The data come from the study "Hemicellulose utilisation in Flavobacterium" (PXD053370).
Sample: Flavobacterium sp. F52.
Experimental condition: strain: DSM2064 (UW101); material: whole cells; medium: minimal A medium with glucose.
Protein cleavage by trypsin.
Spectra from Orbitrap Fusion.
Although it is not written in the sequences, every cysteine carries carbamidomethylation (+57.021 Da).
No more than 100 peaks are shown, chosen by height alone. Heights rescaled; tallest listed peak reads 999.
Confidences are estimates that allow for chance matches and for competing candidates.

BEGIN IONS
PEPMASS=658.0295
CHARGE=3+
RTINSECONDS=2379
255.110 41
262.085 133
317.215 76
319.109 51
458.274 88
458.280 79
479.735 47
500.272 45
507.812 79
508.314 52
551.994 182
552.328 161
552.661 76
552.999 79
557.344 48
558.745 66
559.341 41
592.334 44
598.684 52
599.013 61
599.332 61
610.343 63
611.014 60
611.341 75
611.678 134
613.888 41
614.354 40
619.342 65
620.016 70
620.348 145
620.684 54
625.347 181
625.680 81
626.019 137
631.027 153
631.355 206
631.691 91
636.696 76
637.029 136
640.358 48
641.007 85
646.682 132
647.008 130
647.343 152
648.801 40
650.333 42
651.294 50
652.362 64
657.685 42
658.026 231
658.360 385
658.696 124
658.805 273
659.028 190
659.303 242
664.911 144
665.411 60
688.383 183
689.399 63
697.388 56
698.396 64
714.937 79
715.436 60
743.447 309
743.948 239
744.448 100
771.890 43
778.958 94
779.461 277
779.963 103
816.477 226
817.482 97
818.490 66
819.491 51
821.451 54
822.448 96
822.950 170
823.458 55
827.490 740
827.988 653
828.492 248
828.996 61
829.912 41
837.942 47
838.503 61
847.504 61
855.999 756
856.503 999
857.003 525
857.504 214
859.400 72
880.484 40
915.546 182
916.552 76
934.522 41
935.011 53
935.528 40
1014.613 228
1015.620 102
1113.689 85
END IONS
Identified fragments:
317.215 y3
559.341 y5
688.383 y6
816.477 y7
915.546 y8
458.280 y8++
1014.613 y9
507.812 y9++
1113.689 y10
557.344 y10++
613.888 y11++
714.937 y13++
743.447 y14++
778.958 y15++
827.490 y16++
551.994 y16+++
855.999 y17++
620.016 y18+++
262.085 b2
319.109 b3
859.400 b9
771.890 b15++
847.504 y17-NH3++
255.110 b3-CH4SO
636.696 parent-CH4SO+++
652.362 parent-NH3+++
658.026 parent+++
500.272 int(KEEI)
508.314 y9++ 13C
552.328 y16+++ 13C
552.661 y16+++ 13C2
552.999 y16+++ 13C3
620.348 y18+++ 13C
620.684 y18+++ 13C2
637.029 parent-CH4SO+++ 13C
658.360 parent+++ 13C
658.696 parent+++ 13C2
659.028 parent+++ 13C3
715.436 y13++ 13C
743.948 y14++ 13C
744.448 y14++ 13C2
817.482 y7 13C
818.490 y7 13C2
819.491 y7 13C3
827.988 y16++ 13C
828.492 y16++ 13C2
828.996 y16++ 13C3
856.503 y17++ 13C
857.003 y17++ 13C2
857.504 y17++ 13C3
916.552 y8 13C
1015.620 y9 13C
Leading candidate: NM(+15.99)GPAGTTLVVVKEEILGK
Posterior probability: 99%
Mods: oxidation on M2 | Calculated mass: 1971.0711 Da | Cleavages seen: 15 of 18 | Residues whose order the peaks leave open: L17-K19